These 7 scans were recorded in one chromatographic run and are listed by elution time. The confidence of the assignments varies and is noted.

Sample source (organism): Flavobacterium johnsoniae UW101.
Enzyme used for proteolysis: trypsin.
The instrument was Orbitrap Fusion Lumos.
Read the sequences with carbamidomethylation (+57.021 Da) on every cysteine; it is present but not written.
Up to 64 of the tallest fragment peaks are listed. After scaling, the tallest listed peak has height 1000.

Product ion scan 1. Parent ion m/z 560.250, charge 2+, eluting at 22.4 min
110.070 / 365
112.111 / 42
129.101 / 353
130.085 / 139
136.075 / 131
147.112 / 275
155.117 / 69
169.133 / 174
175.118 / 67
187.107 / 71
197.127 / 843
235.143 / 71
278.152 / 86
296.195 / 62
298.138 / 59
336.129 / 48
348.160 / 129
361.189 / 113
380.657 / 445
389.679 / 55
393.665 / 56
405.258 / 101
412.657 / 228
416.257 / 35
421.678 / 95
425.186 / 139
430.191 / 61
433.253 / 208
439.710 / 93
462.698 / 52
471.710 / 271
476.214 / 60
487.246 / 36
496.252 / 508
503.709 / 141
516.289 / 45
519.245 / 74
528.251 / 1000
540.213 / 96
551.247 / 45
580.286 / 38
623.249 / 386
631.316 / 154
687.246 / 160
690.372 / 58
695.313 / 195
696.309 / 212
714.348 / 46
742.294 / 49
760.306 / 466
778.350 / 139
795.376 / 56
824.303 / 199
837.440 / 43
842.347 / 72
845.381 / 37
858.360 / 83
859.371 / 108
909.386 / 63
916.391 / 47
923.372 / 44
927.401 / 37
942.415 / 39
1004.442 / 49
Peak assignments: -
Ranked matches: unassigned

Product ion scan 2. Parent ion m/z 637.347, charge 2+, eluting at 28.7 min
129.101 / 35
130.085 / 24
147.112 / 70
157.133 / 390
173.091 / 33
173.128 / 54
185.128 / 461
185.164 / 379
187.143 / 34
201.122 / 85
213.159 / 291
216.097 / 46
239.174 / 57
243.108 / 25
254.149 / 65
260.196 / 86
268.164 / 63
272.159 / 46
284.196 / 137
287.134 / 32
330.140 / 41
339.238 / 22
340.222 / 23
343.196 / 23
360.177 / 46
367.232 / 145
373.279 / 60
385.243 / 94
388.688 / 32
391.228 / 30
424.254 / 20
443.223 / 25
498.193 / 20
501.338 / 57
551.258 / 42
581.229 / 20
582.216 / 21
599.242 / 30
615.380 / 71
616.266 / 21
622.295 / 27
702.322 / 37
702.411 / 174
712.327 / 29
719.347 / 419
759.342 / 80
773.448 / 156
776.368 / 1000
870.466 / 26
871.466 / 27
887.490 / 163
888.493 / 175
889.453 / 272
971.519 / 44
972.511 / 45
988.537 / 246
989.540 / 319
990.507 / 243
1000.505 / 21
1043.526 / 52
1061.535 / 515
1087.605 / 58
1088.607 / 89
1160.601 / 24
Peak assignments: 173.091 (internal AT); 185.164 (a2); 213.159 (b2); 254.149 (internal VAT-H2O); 268.164 (internal LGP); 272.159 (internal VAT); 284.196 (b3); 343.196 (internal ATLG); 360.177 (y6^2+); 367.232 (b4-H2O); 385.243 (b4); 388.688 (y7^2+); 391.228 (y3); 551.258 (y4); 622.295 (y5); 702.322 (y6-NH3); 719.347 (y6); 759.342 (y7-NH3); 776.368 (y7); 889.453 (y8); 990.507 (y9); 1043.526 (y10-H2O); 1061.535 (y10); 1160.601 (y11)
Ranked matches:
1) IVATLGPACSTR(me2) (0.85)

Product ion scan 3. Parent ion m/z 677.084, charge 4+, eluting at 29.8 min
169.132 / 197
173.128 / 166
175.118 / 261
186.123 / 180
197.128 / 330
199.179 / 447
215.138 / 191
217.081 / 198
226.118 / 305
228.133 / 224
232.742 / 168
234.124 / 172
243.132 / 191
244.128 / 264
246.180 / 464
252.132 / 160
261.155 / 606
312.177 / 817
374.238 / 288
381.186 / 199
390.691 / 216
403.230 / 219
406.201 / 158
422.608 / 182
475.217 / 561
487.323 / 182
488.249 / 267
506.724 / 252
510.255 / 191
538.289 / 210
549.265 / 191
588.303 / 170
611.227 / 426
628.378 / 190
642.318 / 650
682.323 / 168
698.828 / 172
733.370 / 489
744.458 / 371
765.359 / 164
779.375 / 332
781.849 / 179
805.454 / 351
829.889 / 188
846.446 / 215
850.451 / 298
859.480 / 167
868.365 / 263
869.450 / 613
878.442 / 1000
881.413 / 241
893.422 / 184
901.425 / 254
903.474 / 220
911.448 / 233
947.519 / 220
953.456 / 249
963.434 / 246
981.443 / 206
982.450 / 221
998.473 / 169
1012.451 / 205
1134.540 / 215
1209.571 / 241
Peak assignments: 215.138 (a2); 243.132 (b2); 381.186 (b6-H2O^2+); 475.217 (internal PVYD); 488.249 (b8^2+); 642.318 (b5); 733.370 (b12^2+); 779.375 (b6); 805.454 (y7-CH4SO); 850.451 (a7); 869.450 (y7); 878.442 (b7)
Ranked matches:
1) IEQRN(deam)HVPVYDLNQEPLM(ox)DIHK (0.55)

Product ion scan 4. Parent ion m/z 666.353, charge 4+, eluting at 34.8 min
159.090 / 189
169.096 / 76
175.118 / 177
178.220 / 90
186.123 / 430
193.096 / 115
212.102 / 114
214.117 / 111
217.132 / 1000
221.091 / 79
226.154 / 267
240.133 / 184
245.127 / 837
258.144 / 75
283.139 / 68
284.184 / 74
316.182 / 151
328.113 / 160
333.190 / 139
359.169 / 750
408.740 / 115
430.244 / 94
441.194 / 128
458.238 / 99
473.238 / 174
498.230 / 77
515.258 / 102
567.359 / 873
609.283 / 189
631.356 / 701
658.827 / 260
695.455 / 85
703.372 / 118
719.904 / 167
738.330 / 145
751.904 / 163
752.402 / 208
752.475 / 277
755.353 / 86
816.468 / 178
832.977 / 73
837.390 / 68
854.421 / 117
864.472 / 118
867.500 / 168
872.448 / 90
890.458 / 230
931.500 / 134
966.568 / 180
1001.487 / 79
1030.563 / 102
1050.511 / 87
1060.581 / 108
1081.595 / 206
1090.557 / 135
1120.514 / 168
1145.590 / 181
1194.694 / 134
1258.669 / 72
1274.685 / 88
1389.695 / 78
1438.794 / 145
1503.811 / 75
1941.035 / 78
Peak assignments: 175.118 (y1); 186.123 (internal GK); 193.096 (internal GY-CO); 214.117 (internal NV); 217.132 (a2); 221.091 (internal GY); 226.154 (internal KP); 240.133 (internal EK-H2O); 245.127 (b2); 258.144 (internal EK); 284.184 (y5-CH4SO^2+); 316.182 (y5^2+); 359.169 (b3); 408.740 (y7^2+); 430.244 (a4); 458.238 (b4); 473.238 (internal PFID); 498.230 (b5-NH3); 515.258 (b5); 567.359 (y5-CH4SO); 631.356 (y5); 695.455 (y6-CH4SO); 703.372 (y12^2+); 719.904 (y13-CH4SO^2+); 751.904 (y13^2+); 752.402 (y13^2+ isotope); 752.475 (y7-CH4SO); 816.468 (y7); 864.472 (y15^2+); 867.500 (y8-CH4SO); 931.500 (y8); 966.568 (y9-CH4SO); 1030.563 (y9); 1081.595 (y10-CH4SO); 1145.590 (y10); 1258.669 (y11); 1438.794 (y13-CH4SO)
Ranked matches:
1) (+26)-FANVGYEKPKPFIDVDGKPM(ox)IVR (0.85)

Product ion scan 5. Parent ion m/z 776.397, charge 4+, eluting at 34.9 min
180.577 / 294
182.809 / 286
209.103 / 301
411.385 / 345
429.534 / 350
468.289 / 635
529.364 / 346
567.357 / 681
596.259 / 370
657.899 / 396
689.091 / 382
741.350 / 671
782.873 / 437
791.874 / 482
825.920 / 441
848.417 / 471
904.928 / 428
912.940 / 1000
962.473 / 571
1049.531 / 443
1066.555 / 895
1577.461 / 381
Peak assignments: 209.103 (internal HA); 468.289 (y4); 567.357 (y5); 741.350 (b12^2+); 782.873 (b13-H2O^2+); 791.874 (b13^2+); 848.417 (b14^2+); 912.940 (b15^2+); 962.473 (b16^2+); 1049.531 (y10-NH3); 1066.555 (y10)
Ranked matches:
1) (carb)-KTENIEILMNHDTLEVLGDNNVVHAIK (0.30)

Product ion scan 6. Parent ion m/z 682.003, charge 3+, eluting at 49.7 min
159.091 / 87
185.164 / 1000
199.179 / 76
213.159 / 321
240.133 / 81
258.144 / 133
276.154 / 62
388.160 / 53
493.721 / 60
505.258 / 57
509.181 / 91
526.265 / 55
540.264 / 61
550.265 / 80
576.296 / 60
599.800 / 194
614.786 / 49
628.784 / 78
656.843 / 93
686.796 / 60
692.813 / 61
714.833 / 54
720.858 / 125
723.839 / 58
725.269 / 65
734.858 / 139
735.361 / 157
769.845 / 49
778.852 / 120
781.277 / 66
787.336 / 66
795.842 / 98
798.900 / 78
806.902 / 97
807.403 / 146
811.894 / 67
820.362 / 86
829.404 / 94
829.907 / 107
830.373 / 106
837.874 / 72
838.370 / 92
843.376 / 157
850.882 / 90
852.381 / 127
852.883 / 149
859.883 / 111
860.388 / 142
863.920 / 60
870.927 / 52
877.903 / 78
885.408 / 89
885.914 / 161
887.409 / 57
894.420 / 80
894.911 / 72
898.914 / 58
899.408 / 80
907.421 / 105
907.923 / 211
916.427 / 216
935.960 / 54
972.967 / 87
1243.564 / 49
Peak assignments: 159.091 (imm(W)); 185.164 (a2); 213.159 (b2); 258.144 (y2-H2O); 276.154 (y2); 388.160 (internal SNW); 505.258 (y4); 576.296 (y5); 725.269 (y6-H2O); 850.882 (y14-H2O^2+); 859.883 (y14^2+); 860.388 (y14^2+ isotope); 907.421 (y15-H2O^2+); 907.923 (y15-H2O^2+ isotope); 916.427 (y15^2+); 972.967 (y16^2+)
Ranked matches:
1) VILSNWITNFIEATQEK with a calcium ion in place of two protons (+37.947 Da); the site is not settled (0.40)

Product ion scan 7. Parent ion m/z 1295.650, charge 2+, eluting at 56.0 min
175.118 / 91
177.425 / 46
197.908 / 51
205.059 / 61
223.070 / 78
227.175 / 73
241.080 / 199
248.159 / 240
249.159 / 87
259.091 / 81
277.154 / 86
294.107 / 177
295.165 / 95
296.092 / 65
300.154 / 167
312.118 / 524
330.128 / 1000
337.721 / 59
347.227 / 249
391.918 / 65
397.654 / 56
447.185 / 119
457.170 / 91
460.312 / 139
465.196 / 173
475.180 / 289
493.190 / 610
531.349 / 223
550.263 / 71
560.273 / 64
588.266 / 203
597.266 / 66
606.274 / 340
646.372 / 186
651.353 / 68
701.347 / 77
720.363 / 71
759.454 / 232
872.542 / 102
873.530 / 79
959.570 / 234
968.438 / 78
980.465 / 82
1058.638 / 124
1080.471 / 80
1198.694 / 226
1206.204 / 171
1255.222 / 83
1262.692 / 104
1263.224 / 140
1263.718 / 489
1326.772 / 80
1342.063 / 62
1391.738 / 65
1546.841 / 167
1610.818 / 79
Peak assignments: 227.175 (internal LL); 241.080 (b2-H2O); 248.159 (y2); 249.159 (internal YL-CO); 259.091 (b2); 277.154 (internal YL); 300.154 (internal IDA); 312.118 (b3-H2O); 330.128 (b3); 347.227 (y3); 460.312 (y4); 465.196 (a4); 475.180 (b4-H2O); 493.190 (b4); 531.349 (y5); 588.266 (b5-H2O); 606.274 (b5); 646.372 (y6); 701.347 (b6-H2O); 759.454 (y7); 872.542 (y8); 959.570 (y9); 980.465 (b8); 1058.638 (y10); 1198.694 (y12-CH4SO); 1262.692 (y12); 1546.841 (y15-CH4SO); 1610.818 (y15)
Ranked matches:
1) (ac)-ESAYLLNFGYQGM(ox)VSIIDALVTK (0.90)